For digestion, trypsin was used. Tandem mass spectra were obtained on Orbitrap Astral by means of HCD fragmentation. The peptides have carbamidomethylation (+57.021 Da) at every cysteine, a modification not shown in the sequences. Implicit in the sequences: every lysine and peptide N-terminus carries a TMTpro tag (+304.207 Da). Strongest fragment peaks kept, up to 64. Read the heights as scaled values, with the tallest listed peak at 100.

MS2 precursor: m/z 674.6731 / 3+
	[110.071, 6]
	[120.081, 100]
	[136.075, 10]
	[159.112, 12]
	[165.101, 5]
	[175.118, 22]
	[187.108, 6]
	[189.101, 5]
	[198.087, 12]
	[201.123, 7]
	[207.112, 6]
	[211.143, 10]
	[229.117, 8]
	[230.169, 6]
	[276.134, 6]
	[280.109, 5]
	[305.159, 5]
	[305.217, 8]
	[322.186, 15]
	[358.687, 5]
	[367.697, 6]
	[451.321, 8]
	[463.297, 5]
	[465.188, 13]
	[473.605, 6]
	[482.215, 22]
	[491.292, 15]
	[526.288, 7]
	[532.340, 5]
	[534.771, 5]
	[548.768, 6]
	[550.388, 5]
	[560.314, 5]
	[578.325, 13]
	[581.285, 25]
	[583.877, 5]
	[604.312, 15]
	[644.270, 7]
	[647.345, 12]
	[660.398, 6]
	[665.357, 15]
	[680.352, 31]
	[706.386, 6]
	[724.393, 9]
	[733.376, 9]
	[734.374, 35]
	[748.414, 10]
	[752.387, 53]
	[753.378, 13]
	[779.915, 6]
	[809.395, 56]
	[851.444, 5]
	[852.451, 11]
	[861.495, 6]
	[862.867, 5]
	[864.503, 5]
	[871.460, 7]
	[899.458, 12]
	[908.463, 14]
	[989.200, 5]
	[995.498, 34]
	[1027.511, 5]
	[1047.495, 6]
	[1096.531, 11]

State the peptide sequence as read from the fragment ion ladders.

The 3+ precursor at m/z 674.6731 corresponds to a neutral mass of 2020.997 Da.

y ladder, starting at 19.018 for water plus a proton, read from the C-terminus:
y1 175.118: +156.100 = R
y2 322.186: +147.068 = F
y3 482.215: +160.029 = C(+57.02)
y4 581.285: +99.070 = V
y5 680.352: +99.067 = V
y6 809.395: +129.043 = E
y7 908.463: +99.068 = V
y8 995.498: +87.035 = S
From the end of the y ladder to the whole peptide (MH+): 1026.51 = residues not identified by this step

b ladder, starting at 1.007 for a proton, read from the N-terminus:
b1 491.292: +490.285 = W with the terminal +304.21
b2 578.325: +87.033 = S
b3 665.357: +87.032 = S
b4 752.387: +87.030 = S
b5 899.458: +147.071 = F
b6 1027.511: +128.053 = Q

The peptide comes out as WSSSFQSVEVVCFR, calculated mass 2021.000 Da.

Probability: 0.99
Peak assignments: y(1) 175.118 | y(2) 322.186 | y(3) 482.215 | y(4) 581.285 | y(5) 680.352 | y(6) 809.395 | y(7) 908.463 | y(8) 995.498 | b(1) 491.292 | b(2) 578.325 | b(3) 665.357 | b(4) 752.387 | b(5) 899.458 | b(6) 1027.511 | y(2)-NH3 305.159 | y(3)-NH3 465.188 | b(2)-H2O 560.314 | b(3)-H2O 647.345 | b(4)-H2O 734.374 | b(7)-H2O 1096.531 | a(1) 463.297 | a(4) 724.393 | a(5) 871.460 | int(SV-CO) 159.112 | int(SV) 187.108 | int(VE-CO) 201.123 | int(VE) 229.117 | int(FQ) 276.134 | Imm-F 120.081